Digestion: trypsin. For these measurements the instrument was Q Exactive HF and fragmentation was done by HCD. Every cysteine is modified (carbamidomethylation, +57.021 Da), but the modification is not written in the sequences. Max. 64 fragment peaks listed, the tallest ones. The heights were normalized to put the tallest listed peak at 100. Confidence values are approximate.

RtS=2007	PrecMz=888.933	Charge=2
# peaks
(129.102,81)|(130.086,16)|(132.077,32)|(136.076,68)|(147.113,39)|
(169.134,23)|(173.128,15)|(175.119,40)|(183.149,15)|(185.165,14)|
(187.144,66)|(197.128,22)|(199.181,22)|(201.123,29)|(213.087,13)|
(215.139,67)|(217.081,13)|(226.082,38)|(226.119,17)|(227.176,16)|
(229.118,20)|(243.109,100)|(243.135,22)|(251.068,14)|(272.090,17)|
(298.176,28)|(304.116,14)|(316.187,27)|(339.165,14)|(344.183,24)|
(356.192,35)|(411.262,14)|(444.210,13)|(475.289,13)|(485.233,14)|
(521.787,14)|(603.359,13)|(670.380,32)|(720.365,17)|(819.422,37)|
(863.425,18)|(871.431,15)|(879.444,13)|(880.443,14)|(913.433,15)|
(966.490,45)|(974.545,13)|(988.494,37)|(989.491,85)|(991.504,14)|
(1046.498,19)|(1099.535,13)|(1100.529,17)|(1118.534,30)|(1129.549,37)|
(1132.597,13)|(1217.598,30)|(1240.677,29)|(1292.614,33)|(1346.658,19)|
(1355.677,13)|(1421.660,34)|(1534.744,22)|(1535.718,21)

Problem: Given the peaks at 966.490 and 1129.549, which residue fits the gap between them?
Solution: Difference 163.059, in line with tyrosine (Y) (residue mass 163.063).

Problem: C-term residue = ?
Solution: Lysine, symbol K.

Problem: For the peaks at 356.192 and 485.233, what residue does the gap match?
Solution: Observed difference: 129.041. Matching residue: glutamate (E). Residue mass: 129.043.

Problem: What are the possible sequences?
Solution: NQIEYYFSEQNLTK, highly likely

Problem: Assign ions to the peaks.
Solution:
m/z 243.109: b2
m/z 129.102: y1-H2O
m/z 136.076: imm Y
m/z 966.490: y8
m/z 147.113: y1
m/z 226.082: b2-NH3
m/z 819.422: y7
m/z 1129.549: y9
m/z 356.192: b3
m/z 1421.660: y11
m/z 1292.614: y10
m/z 1534.744: y12
m/z 130.086: y1-NH3
m/z 485.233: b4
m/z 339.165: b3-NH3
m/z 475.289: y4